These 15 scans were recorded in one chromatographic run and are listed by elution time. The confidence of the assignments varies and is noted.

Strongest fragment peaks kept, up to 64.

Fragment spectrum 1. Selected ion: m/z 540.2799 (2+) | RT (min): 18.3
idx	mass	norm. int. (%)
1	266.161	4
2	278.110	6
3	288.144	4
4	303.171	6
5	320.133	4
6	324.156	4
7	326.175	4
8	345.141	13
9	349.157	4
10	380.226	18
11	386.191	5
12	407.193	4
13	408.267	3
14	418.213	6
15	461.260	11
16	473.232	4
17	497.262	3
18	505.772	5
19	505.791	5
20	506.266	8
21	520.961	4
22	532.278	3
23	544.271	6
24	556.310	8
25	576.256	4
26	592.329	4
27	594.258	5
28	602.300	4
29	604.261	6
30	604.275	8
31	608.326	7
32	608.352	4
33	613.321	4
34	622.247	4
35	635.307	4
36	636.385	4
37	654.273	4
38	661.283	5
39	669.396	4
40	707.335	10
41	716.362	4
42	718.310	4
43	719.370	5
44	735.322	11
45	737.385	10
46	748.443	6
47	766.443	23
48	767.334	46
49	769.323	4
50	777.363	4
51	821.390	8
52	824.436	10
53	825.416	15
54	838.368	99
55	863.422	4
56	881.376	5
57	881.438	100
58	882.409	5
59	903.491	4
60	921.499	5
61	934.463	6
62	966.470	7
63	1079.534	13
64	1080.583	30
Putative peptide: LKAYGQ(deam)DAGR
Confidence: high
Alternatives: -
Ions assigned: 418.213 (y4), 604.275 (y6), 767.334 (y7), 777.363 (b7), 838.368 (y8), 966.470 (y9)

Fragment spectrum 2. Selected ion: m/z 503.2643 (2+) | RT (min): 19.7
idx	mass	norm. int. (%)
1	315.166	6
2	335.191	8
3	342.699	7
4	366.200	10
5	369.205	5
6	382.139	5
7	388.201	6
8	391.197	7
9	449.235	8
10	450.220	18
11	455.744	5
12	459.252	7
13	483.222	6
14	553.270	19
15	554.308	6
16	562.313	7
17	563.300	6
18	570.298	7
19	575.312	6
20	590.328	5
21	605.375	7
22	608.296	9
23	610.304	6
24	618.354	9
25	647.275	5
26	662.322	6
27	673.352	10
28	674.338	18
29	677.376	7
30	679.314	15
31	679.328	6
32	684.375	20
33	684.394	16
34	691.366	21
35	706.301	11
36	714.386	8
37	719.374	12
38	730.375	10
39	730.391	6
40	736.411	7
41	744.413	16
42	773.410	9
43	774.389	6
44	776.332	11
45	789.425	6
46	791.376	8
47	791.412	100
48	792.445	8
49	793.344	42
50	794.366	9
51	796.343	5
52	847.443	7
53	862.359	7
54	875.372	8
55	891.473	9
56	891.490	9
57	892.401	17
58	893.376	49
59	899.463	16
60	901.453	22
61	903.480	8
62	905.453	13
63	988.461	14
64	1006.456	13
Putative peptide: NVTQIN(deam)TSK
Confidence: moderate
Alternatives: -
Ions assigned: 315.166 (b3), 335.191 (y3), 450.220 (y4), 563.300 (y5), 673.352 (y6-H2O), 674.338 (y6-NH3), 691.366 (y6), 774.389 (y7-H2O), 891.473 (y8)

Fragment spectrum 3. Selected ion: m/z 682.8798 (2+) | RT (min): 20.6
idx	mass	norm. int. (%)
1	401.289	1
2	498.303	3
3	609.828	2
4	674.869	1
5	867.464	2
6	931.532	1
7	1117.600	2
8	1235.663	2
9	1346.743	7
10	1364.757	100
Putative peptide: LLRN(deam)GTFKGETK
Confidence: high
Alternatives: -
Ions assigned: 498.303 (b4), 609.828 (b11++), 867.464 (y8), 931.532 (b8), 1117.600 (b10), 1364.757 (precursor)

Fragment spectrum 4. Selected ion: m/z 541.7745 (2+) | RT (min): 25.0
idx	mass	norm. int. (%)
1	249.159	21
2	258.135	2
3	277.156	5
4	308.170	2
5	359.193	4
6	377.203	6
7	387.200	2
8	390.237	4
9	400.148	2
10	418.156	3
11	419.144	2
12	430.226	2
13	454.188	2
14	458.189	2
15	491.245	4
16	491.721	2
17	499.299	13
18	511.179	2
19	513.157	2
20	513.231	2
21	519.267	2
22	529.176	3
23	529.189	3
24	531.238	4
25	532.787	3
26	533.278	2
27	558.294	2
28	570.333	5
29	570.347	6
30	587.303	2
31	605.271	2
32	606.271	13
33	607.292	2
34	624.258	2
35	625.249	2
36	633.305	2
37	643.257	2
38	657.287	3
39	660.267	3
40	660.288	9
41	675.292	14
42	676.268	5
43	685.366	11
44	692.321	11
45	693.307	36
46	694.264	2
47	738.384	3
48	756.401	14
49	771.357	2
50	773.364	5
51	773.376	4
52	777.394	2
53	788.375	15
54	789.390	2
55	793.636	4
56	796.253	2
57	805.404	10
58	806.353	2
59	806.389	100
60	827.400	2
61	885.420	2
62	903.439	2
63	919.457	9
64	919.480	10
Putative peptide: YILSDNTQ(deam)K
Confidence: high
Alternatives: -
Ions assigned: 249.159 (a2), 277.156 (b2), 359.193 (y3-H2O), 377.203 (y3), 390.237 (b3), 418.156 (int(SDNT)), 491.245 (y4), 606.271 (y5), 675.292 (y6-H2O), 676.268 (y6-NH3), 693.307 (y6), 788.375 (y7-H2O), 789.390 (b7-H2O), 806.389 (y7), 919.480 (y8)

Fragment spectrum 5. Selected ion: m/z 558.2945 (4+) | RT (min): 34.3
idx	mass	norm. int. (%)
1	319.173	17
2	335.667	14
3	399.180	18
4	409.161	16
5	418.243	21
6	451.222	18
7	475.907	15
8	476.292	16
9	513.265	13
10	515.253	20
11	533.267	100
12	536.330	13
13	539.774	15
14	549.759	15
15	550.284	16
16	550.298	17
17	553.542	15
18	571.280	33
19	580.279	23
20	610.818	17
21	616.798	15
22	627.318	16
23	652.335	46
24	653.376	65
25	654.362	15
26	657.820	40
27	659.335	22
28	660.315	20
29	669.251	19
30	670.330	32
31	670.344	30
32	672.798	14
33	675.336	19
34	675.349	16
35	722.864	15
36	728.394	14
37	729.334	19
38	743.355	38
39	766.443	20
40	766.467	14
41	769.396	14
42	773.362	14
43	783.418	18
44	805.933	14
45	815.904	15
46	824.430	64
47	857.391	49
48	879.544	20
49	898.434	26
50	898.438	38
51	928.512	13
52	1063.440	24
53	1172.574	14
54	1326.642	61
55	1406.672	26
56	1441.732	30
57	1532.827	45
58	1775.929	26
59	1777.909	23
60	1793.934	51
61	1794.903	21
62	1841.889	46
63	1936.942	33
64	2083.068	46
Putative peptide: FKLGNN(deam)LKSESIDIHDVSGR
Confidence: low
Alternatives: FKLGN(deam)NLKSESIDIHDVSGR [low]
The doubt is over which residue is modified.
Ions assigned, assuming the first: 319.173 (y3), 335.667 (y6++), 418.243 (y4), 515.253 (y5-H2O), 533.267 (y5), 652.335 (y18+++), 657.820 (y12++), 670.330 (y6), 675.349 (b6), 769.396 (y14-H2O++), 783.418 (y7), 898.438 (y8), 1794.903 (b16-H2O), 1841.889 (y17), 2083.068 (y19)

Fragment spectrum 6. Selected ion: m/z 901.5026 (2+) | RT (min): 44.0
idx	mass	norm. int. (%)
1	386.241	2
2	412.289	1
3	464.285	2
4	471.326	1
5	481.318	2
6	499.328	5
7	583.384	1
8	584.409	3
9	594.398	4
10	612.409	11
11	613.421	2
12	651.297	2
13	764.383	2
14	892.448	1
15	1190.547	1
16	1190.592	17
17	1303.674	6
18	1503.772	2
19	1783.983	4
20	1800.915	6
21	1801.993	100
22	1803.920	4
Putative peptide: GKISILPSLQ(deam)LSQDSSK
Confidence: low
Alternatives: -
Ions assigned: 386.241 (b4), 481.318 (b5-H2O), 499.328 (b5), 594.398 (b6-H2O), 612.409 (b6), 651.297 (y6), 764.383 (y7), 1190.592 (y11), 1303.674 (y12), 1801.993 (precursor)

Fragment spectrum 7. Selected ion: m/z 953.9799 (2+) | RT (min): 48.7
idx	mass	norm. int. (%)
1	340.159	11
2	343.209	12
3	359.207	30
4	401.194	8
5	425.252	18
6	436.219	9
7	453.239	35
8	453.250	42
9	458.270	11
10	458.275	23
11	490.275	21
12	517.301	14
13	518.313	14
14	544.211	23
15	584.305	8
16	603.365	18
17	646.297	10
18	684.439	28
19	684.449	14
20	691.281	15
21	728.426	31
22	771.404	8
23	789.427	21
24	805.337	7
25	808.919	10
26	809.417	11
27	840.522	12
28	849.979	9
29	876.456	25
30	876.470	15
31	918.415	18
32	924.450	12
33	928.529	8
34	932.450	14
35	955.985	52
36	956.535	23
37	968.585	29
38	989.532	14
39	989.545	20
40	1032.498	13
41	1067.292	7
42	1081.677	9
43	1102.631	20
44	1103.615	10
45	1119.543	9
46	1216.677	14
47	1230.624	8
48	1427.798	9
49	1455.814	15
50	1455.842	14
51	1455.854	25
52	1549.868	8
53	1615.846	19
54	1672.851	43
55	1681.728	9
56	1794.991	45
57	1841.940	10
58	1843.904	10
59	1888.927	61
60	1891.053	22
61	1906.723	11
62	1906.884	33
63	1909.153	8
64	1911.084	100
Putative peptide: AYGHN(deam)FNLLSGEIFPAR
Confidence: high
Alternatives: -
Ions assigned: 343.209 (y3), 490.275 (y4), 544.211 (b5), 603.365 (y5), 691.281 (b6), 771.404 (y7-H2O), 789.427 (y7), 805.337 (b7), 876.456 (y8), 918.415 (b8), 989.545 (y9), 1102.631 (y10), 1216.677 (y11), 1615.846 (y14), 1672.851 (y15)

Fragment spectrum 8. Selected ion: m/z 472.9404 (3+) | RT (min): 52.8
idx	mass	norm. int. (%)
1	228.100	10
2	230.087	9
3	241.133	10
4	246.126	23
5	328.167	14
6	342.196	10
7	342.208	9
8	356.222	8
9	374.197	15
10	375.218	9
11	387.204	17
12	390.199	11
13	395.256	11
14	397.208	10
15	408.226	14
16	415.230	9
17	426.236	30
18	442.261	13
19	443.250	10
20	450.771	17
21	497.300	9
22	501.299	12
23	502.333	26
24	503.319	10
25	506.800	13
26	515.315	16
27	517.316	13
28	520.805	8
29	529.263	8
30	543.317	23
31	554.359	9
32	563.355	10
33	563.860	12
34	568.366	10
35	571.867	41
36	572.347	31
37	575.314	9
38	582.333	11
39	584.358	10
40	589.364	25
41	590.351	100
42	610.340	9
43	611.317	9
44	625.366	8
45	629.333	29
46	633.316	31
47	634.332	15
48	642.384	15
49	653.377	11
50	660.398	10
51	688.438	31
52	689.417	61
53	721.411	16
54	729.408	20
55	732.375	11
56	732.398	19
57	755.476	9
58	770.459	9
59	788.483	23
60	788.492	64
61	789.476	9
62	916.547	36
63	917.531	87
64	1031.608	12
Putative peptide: C(cam)ILLEVVSKVQ(deam)K
Confidence: high
Alternatives: -
Ions assigned: 246.126 (a2), 375.218 (y3), 387.204 (b3), 503.319 (y4), 506.800 (y9-H2O++), 563.355 (y10-H2O++), 563.860 (y10-H2O++ iso1), 572.347 (y10++), 590.351 (y5), 611.317 (b5-H2O), 629.333 (b5), 689.417 (y6), 788.492 (y7), 917.531 (y8)

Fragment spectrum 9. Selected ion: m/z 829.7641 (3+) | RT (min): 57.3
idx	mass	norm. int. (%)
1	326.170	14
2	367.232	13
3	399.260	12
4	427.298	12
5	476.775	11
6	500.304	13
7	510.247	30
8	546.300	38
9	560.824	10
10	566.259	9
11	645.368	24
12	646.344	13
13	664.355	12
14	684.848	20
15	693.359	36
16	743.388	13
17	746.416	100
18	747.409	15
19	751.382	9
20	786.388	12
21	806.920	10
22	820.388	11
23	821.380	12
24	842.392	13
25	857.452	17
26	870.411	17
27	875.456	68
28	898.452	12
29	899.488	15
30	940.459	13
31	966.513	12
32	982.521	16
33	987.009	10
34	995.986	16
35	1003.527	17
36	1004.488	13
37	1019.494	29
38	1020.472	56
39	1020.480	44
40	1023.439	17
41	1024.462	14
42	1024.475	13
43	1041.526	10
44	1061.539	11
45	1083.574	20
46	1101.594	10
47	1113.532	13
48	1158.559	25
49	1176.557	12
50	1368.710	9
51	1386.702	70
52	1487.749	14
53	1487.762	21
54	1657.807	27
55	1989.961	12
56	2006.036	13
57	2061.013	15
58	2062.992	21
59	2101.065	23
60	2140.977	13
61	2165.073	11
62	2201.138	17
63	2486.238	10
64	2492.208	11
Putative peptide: LSSVLN(deam)GNLTTPLDWETVSNVAR
Confidence: moderate
Alternatives: LSSVLNGN(deam)LTTPLDWETVSNVAR [very low]
The doubt is over which residue is modified.
Ions assigned, assuming the first: 326.170 (int(PLD)), 500.304 (b5), 546.300 (y5), 645.368 (y6), 684.848 (y12-H2O++), 746.416 (y7), 786.388 (b8), 857.452 (y8-H2O), 875.456 (y8), 899.488 (b9), 982.521 (b10-H2O), 1061.539 (y9), 1083.574 (b11-H2O), 1101.594 (b11), 1158.559 (y10-H2O), 1176.557 (y10), 1368.710 (y12-H2O), 1386.702 (y12), 1487.749 (y13), 2101.065 (y19)

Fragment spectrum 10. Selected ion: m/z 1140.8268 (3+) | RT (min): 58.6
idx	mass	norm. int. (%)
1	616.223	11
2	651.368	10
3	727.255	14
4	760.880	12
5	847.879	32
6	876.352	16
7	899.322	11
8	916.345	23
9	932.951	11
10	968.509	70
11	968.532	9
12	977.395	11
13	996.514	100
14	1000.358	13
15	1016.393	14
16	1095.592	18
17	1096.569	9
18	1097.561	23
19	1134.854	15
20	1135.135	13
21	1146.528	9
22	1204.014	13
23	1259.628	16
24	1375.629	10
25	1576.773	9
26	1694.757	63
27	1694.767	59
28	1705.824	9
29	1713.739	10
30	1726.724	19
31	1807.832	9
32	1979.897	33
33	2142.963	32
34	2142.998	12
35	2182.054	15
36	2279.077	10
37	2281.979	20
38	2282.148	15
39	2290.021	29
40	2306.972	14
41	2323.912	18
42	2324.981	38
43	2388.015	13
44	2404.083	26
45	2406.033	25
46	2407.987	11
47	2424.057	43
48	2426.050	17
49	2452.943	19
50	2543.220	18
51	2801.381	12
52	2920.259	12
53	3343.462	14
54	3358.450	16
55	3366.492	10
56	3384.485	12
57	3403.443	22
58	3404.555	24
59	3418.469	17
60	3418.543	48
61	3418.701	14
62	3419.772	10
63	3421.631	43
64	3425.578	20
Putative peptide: ENQEDNWTNFYDGIN(deam)GFDYEPGYEYVIK
Confidence: high
Alternatives: -
Ions assigned: 616.223 (b5), 651.368 (y5), 847.879 (y14++), 899.322 (b7-NH3), 916.345 (b7), 932.951 (y16++), 968.509 (y8), 1000.358 (b8-NH3), 1097.561 (y9), 1135.135 (precursor-NH3+++), 1375.629 (y11), 1694.757 (y14), 1726.724 (b14), 1807.832 (y15), 1979.897 (y17), 2142.963 (y18), 2290.021 (y19), 2323.912 (b19), 2404.083 (y20), 2452.943 (b20), 2920.259 (y24)

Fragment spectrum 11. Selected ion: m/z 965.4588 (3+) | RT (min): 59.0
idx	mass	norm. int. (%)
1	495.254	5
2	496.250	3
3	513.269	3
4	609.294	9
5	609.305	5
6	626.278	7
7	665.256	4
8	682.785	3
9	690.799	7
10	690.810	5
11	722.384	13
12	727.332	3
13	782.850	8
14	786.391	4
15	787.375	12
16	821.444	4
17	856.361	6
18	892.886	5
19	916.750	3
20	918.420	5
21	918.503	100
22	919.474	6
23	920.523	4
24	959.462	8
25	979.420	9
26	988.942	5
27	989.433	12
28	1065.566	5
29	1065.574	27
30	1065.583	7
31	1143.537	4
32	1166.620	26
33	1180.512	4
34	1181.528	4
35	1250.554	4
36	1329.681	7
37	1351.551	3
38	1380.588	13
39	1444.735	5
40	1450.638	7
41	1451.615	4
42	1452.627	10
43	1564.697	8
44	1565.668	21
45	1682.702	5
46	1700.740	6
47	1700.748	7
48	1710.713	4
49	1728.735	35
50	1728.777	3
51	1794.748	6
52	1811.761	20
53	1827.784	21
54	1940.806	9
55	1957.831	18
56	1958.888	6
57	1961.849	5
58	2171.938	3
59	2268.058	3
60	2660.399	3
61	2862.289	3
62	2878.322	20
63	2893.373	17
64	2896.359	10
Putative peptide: KNN(deam)GVC(cam)IMDFAEANYTFPVINSNFK
Confidence: moderate
Alternatives: KN(deam)NGVC(cam)IMDFAEANYTFPVINSNFK [very low]
The doubt is over which residue is modified.
Ions assigned, assuming the first: 495.254 (y4), 496.250 (b5-H2O), 609.294 (y5), 626.278 (b11++), 690.799 (b12++), 722.384 (y6), 787.375 (b7), 821.444 (y7), 856.361 (b15-NH3++), 918.420 (b8), 918.503 (y8), 1065.574 (y9), 1143.537 (b20++), 1166.620 (y10), 1180.512 (b10), 1329.681 (y11), 1380.588 (b12), 1451.615 (b13), 1565.668 (b14), 1700.740 (a15), 1710.713 (b15-H2O), 1728.735 (b15), 1811.761 (b16-H2O), 2268.058 (b20-H2O)

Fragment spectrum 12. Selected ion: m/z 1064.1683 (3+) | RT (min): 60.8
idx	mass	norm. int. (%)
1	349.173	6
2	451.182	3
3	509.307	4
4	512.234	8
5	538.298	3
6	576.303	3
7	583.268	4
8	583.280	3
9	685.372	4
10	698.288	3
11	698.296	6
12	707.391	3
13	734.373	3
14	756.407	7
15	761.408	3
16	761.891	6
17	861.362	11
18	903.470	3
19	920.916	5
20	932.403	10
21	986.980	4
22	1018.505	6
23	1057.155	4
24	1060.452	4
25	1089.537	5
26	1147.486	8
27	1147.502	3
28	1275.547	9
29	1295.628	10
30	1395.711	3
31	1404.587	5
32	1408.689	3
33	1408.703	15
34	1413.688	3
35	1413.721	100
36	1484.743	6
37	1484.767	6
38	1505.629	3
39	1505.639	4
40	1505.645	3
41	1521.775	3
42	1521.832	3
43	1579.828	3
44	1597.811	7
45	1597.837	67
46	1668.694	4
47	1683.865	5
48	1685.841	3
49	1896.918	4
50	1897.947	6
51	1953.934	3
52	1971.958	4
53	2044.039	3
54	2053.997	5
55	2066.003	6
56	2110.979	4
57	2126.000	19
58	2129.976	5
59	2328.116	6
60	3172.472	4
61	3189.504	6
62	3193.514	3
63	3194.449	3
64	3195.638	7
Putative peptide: LTTPYGTFNTQAIIYTQ(deam)GASQAYDAYDSK via the M+1 peak
Confidence: high
Alternatives: -
Ions assigned: 349.173 (y3), 451.182 (int(YTQ(deam)G)), 512.234 (y4), 576.303 (b5), 583.268 (y5), 698.296 (y6), 734.373 (b7), 861.362 (y7), 932.403 (y8), 1060.452 (y9), 1147.486 (y10), 1275.547 (y12), 1295.628 (b12), 1404.587 (y13), 1408.703 (b13), 1505.639 (y14), 1521.775 (b14), 1668.694 (y15), 1896.918 (b17-H2O), 1897.947 (b17-NH3), 1953.934 (b18-H2O), 1971.958 (b18)

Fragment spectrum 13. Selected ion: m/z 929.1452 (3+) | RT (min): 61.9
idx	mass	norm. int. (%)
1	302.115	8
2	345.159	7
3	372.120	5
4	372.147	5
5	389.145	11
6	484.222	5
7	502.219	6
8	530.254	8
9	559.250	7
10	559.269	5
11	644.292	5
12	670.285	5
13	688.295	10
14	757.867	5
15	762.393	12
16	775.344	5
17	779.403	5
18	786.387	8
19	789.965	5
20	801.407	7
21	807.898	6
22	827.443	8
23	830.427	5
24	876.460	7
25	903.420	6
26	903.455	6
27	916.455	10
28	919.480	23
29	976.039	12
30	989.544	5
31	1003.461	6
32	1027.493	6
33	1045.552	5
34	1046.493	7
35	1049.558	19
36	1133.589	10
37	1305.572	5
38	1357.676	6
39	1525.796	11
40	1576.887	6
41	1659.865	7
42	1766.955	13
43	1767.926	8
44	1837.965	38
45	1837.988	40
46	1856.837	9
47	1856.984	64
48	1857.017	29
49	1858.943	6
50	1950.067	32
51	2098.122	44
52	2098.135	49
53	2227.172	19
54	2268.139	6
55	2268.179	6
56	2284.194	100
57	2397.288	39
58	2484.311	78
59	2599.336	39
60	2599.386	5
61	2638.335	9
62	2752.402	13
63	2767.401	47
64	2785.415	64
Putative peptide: WDSLGEFLALQASLEHLAQ(deam)TQGNKK
Confidence: very low
Alternatives: WDSLGEFLALQASLEHLAQTQ(deam)GNKK [very low]; WDSLGEFLALQASLEHLAQTQGN(deam)KK [very low]
The doubt is over which residue is modified.
Ions assigned, assuming the first: 302.115 (b2), 389.145 (b3), 484.222 (b4-H2O), 559.250 (b5), 670.285 (b6-H2O), 688.295 (b6), 827.443 (y15++), 919.480 (y17++), 976.039 (y18++), 1049.558 (y19++), 1133.589 (y21-H2O++), 1525.796 (y14), 1766.955 (y16), 1837.988 (y17), 2098.135 (y19), 2227.172 (y20), 2284.194 (y21), 2397.288 (y22), 2484.311 (y23), 2599.336 (y24), 2785.415 (precursor)

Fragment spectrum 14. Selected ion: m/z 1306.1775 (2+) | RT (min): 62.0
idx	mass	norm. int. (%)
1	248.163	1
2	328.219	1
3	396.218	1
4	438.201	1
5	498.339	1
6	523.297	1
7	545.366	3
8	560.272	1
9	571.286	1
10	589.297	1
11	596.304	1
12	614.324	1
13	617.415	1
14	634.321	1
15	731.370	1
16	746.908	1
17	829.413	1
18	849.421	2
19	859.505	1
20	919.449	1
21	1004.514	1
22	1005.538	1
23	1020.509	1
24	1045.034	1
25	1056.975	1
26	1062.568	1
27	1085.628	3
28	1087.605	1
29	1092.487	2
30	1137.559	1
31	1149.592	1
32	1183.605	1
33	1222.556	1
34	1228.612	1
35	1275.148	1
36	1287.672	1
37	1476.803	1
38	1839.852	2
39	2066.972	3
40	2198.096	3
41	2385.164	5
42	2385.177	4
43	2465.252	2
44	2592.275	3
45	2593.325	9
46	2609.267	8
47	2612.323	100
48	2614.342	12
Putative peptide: LIGENSYAATDSGFVNLQ(deam)NALIATK
Confidence: low
Alternatives: LIGENSYAATDSGFVNLQN(deam)ALIATK [very low]; LIGENSYAATDSGFVNLQNALIATK via the M+1 peak [very low]; LIGENSYAATDSGFVN(deam)LQNALIATK [very low]
Ions assigned, assuming the first: 248.163 (y2), 545.366 (y5), 596.304 (b6-H2O), 614.324 (b6), 859.505 (y8), 919.449 (b9), 1020.509 (b10), 1222.556 (b12), 1476.803 (y14), 2066.972 (b20), 2385.164 (y23), 2465.252 (b24)

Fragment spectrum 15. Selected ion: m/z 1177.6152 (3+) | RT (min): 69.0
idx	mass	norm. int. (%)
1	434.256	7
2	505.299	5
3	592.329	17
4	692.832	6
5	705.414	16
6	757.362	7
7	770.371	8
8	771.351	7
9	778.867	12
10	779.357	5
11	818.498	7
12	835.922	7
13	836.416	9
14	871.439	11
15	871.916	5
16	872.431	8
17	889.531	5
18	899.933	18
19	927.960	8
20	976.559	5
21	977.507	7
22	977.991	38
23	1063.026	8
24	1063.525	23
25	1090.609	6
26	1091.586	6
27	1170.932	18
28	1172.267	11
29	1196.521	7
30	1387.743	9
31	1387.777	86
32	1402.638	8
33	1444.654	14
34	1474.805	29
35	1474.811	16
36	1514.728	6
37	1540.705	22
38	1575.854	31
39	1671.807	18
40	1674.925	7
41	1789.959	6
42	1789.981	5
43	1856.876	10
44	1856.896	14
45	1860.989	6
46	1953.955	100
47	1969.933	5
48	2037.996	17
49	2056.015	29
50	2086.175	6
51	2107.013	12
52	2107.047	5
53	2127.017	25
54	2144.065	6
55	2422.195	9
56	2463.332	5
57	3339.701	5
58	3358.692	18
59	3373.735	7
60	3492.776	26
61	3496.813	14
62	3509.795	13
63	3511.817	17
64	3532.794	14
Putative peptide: GVPPC(cam)NNSQ(deam)LQFTLLAN(deam)VTSPTVNSAILSATSVK
Confidence: very low
Alternatives: GVPPC(cam)NN(deam)SQLQFTLLAN(deam)VTSPTVNSAILSATSVK [very low]; GVPPC(cam)N(deam)NSQLQFTLLAN(deam)VTSPTVNSAILSATSVK [very low]; GVPPC(cam)NNSQ(deam)LQFTLLANVTSPTVNSAILSATSVK via the M+1 peak [very low]
Ions assigned, assuming the first: 434.256 (y4), 505.299 (y5), 592.329 (y6), 705.414 (y7), 818.498 (y8), 889.531 (y9), 976.559 (y10), 1090.609 (y11), 1196.521 (b11), 1387.743 (y27-H2O++), 1387.777 (y14), 1444.654 (b13), 1474.811 (y15), 1540.705 (b14-NH3), 1575.854 (y16), 1674.925 (y17), 1789.959 (y18), 1856.876 (b17), 1860.989 (y19), 2127.017 (b20-NH3), 2463.332 (y24)

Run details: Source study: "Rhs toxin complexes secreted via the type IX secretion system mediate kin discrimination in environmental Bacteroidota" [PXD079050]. The analysed material came from Chryseobacterium nematophagum. Recorded for this sample: material: culture supernatant (secreted proteins); genotype: wild type; time: overnight culture; extract: TCA precipitation. The protease used was trypsin. What were the spectra measured on? timsTOF HT.